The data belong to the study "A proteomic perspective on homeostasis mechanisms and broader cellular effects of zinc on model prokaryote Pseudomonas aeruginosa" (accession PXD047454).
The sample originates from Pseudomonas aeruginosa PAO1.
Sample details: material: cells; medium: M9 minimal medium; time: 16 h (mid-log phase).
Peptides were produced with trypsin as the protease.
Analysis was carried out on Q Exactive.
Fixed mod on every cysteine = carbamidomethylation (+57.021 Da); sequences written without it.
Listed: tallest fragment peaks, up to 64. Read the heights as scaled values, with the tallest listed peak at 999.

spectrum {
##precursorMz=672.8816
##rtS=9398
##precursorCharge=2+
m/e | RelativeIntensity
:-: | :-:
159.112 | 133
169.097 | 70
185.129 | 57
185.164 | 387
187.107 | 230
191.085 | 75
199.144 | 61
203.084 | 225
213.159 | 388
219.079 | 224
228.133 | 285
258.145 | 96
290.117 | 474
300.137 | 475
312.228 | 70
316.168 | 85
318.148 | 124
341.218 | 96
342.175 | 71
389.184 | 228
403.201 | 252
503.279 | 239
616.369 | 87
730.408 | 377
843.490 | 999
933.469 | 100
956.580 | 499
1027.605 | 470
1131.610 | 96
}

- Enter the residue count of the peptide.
  Peptide length = 12 residues.

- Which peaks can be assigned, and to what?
  503.279,y4
616.369,y5 +L
730.408,y6 +N
843.490,y7 +L
956.580,y8 +I
1027.605,y9 +A
187.107,b2 +VS
318.148,b3 +M
389.184,b4 +A
258.145,y2-H2O
169.097,b2-H2O
300.137,b3-H2O
159.112,a2
185.129,internal-AI
191.085,internal-SM-CO
203.084,internal-MA
219.079,internal-SM
228.133,internal-LN
290.117,internal-SMA
316.168,internal-MAI
341.218,internal-ILN
342.175,internal-NLN
403.201,internal-SMAI

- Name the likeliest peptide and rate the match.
    VSMAILNLNLEK - 0.99